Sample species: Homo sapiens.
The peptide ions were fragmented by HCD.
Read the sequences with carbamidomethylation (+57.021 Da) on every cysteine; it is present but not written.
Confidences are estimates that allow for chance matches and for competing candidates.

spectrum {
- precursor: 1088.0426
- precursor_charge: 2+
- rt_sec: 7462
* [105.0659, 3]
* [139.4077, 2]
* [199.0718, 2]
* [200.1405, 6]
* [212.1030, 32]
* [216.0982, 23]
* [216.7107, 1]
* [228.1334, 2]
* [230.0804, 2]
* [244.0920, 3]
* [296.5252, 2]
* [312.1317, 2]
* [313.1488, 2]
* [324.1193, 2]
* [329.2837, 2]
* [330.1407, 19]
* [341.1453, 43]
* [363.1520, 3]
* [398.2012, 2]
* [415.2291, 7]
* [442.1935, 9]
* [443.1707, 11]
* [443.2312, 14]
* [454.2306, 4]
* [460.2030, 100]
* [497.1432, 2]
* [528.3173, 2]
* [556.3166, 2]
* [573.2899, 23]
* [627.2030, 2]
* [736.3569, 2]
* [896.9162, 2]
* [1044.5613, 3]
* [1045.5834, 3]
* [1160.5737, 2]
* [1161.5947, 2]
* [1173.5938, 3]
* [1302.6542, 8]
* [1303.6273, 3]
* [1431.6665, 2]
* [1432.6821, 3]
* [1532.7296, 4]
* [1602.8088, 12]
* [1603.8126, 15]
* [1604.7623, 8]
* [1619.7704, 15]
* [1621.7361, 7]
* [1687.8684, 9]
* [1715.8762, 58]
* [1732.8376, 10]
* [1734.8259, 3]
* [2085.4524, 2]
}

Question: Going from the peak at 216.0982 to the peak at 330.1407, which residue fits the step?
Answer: Between the peaks lies a gap of 114.0425, matching asparagine (N), for which the residue mass is 114.0429.

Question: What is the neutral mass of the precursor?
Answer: That works out to 2174.071 Da: (m/z − 1.00728) × 2.

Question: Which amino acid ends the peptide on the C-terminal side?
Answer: T, that is, threonine.

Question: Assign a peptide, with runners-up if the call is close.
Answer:
#1 SQNILSTEEERTTLLPNET, 0.99

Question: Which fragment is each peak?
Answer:
* 199.0718 = b2-NH3
* 200.1405 = int. NI-CO
* 212.1030 = int. PN
* 216.0982 = b2
* 228.1334 = int. NI
* 244.0920 = int. NE
* 312.1317 = b3-H2O
* 330.1407 = b3
* 341.1453 = int. PNE
* 363.1520 = y3
* 415.2291 = a4
* 442.1935 = y4-H2O
* 443.1707 = y4-NH3
* 443.2312 = b4
* 454.2306 = int. LPNE
* 460.2030 = y4
* 528.3173 = a5
* 556.3166 = b5
* 573.2899 = y5
* 736.3569 = b13-H2O++
* 1044.5613 = y9
* 1173.5938 = y10
* 1302.6542 = y11
* 1532.7296 = y13
* 1602.8088 = b14
* 1603.8126 = b14 iso1
* 1619.7704 = y14
* 1715.8762 = b15
* 1732.8376 = y15

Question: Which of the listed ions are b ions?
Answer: b2, b3, b4, b5, b14 and b15.

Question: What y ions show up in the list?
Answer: y3, y4, y5, y9, y10, y11, y13, y14 and y15.

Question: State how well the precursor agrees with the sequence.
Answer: The m/z should be 1088.0424 in theory, so the error is +0.2 ppm.